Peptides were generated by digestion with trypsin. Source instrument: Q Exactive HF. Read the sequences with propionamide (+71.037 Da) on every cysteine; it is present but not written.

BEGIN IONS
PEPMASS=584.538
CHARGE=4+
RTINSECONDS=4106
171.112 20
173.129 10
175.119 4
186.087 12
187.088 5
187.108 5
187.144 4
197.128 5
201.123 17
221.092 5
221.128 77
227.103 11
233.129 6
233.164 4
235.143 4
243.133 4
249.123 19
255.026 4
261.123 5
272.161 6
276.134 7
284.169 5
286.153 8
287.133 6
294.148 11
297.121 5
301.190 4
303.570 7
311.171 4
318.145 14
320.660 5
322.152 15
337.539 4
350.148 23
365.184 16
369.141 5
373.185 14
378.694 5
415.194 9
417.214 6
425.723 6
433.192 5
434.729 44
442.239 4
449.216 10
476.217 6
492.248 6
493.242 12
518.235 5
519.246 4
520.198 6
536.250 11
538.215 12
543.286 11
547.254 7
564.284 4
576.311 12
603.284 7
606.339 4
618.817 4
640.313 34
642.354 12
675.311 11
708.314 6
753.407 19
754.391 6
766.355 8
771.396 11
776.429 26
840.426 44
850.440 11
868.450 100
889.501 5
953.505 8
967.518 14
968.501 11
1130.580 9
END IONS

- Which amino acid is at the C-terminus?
  Lysine, K.

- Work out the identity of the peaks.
  294.148 y2, 365.184 y3, 493.242 y4, 640.313 y5, 320.660 y5 2+, 840.426 y7, 953.505 y8, 171.112 b2, 272.161 b3, 492.248 b5, 708.314 b7, 476.217 y4-NH3, 576.311 y5-CH4SO, 776.429 y7-CH4SO, 311.171 b4-H2O, 287.133 int. TGQ, 415.194 int. TGQQ, 547.254 int. PYTGQ, 675.311 int. PYTGQQ

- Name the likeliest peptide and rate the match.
  AVTGYTDPYTGQQISLFQAM[+15.9949]K
Estimated confidence: 0.99
Likely interfering peptide: TFSVWYVPEVTGTHK, 3+, precursor 584.30. Ions: 249.123 b2, 284.169 y2, 442.239 y4, 543.286 y5, 642.354 y6, 771.396 y7, 868.450 y8, 967.518 y9, 1130.580 y10